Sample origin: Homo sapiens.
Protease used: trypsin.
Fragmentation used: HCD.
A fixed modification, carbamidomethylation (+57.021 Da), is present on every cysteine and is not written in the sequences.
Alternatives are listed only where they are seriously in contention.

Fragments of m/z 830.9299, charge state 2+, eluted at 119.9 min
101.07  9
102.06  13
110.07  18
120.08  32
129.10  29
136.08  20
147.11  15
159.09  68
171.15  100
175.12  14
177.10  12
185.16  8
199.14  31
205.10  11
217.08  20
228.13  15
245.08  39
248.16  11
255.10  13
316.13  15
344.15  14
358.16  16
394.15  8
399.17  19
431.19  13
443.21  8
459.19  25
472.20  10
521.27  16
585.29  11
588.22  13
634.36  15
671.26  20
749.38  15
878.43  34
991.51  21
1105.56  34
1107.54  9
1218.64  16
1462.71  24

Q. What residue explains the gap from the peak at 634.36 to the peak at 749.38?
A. With a residue mass of 115.03, aspartate (D) matches the gap of 115.02.

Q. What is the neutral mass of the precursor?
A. 1659.845 Da, found by subtracting 1.00728 from the m/z and multiplying the difference by 2.

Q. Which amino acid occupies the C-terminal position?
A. It is lysine (K).

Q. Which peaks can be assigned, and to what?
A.
y1 147.11
y2 248.16
y4 521.27
y5 634.36
y6 749.38
y7 878.43
y8 991.51
y9 1105.56
y10 1218.64
y12 1462.71
b2 199.14
b4 443.21
y1-H2O 129.10
a2 171.15
internal N(deam)E-CO 217.08
internal IN 228.13
internal N(deam)E 245.08
internal VN(deam)E 344.15
internal N(deam)EI 358.16
internal N(deam)EIN 472.20
imm E 102.06

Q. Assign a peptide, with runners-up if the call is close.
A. VVN(deam)EINIEDLCLTK (confidence 99%)

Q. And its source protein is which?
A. CDGSH iron-sulfur domain-containing protein 2 (CISD2, Q8N5K1), residues 82 to 95.

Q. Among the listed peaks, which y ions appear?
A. y1, y2, y4, y5, y6, y7, y8, y9, y10 and y12.

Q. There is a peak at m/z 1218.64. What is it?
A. At m/z 1218.64: y10, corresponding to the last 10 residues (INIEDLCLTK), charge 1+.

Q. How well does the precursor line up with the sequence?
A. Error in ppm: +3.8 (calculated m/z 830.9267).